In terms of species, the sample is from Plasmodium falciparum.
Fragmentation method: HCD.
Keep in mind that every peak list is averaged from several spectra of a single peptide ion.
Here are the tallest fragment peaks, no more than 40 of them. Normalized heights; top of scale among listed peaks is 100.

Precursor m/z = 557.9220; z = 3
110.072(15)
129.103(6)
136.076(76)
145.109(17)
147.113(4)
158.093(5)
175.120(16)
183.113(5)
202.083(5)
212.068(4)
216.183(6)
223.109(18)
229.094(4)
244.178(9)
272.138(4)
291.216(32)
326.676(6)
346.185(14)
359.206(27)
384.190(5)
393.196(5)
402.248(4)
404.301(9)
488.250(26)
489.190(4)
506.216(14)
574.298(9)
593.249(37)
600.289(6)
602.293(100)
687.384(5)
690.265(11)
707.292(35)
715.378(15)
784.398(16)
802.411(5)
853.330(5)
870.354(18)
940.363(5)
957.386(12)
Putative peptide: (+144.10)-VDENISYNSC(+57.02)GNR, 99%
Formula: C64[13C]3H106N21[15N]O26S
Calculated monoisotopic mass: 1670.7440 Da
Matched intensity: 80%
Bond coverage: 11 of 12
Explained peaks: Imm-Y (136.076), whole tag (145.109), y(1)-NH3 (158.093), y(1) (175.120), int(NS) (202.083), a(1) (216.183), b(1) (244.178), y(2)-NH3 (272.138), y(3) (346.185), b(2) (359.206), b(3) (488.250), y(4)-NH3 (489.190), y(4) (506.216), a(4) (574.298), y(5) (593.249), b(4) (602.293), a(5) (687.384), y(6)-NH3 (690.265), y(6) (707.292), b(5) (715.378), b(6)-H2O (784.398), b(6) (802.411), y(7)-NH3 (853.330), y(7) (870.354), y(8)-NH3 (940.363), y(8) (957.386)